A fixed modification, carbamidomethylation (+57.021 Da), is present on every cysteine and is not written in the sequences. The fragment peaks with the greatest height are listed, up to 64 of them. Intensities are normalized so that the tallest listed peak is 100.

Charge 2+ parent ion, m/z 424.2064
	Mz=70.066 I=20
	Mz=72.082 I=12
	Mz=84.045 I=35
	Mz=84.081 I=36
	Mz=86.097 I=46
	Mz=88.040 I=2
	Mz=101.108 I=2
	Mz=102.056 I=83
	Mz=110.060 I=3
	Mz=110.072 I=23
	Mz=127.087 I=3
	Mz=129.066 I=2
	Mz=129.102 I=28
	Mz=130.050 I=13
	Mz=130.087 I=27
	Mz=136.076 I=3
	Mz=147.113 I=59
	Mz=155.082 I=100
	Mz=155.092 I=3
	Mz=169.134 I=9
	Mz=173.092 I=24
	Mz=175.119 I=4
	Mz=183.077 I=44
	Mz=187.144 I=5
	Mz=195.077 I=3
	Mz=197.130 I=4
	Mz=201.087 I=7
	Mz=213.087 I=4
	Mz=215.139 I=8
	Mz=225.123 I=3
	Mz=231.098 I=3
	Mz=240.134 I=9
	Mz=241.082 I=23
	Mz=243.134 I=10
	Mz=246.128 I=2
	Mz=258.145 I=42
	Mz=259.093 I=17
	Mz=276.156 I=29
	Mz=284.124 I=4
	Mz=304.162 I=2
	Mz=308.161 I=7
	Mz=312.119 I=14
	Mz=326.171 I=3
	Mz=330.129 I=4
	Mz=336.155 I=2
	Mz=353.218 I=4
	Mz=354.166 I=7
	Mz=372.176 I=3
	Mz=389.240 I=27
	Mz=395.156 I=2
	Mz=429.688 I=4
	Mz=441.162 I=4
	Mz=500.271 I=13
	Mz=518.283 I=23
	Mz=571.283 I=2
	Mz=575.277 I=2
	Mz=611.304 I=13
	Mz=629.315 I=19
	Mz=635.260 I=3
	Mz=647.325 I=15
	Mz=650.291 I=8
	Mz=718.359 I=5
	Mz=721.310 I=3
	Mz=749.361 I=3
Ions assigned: 102.056 is a1+, 147.113 is y1+, 86.097 is Imm-L/I, 183.077 is b2-H2O+, 258.145 is y2-H2O+, 84.081 is Imm-K-NH3, 84.045 is Imm-E-H2O, 276.156 is y2+, 129.102 is y1-H2O+, 389.240 is y3+, 130.087 is y1-NH3+, 173.092 is a2+, 518.283 is y4+, 241.082 is int. EE-H2O, 629.315 is y5-H2O+, 259.093 is int. EE, 647.325 is y5+, 312.119 is b3-H2O+, 500.271 is y4-H2O+, 243.134 is int. EL, 215.139 is int. EL-CO, 201.087 is b2+, 354.166 is int. EEL-H2O, 718.359 is y6+, 441.162 is b4-H2O+, 330.129 is b3+, 372.176 is int. EEL, 225.123 is int. EL-H2O, 231.098 is int. EE-CO, 101.108 is Imm-K
Sequences that fit:
- EAEELEK - 0.50
- EAEEIEK - 0.50
Measured neutral mass: 846.398 Da

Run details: Proteins were digested with trypsin. Fragmentation was carried out by HCD.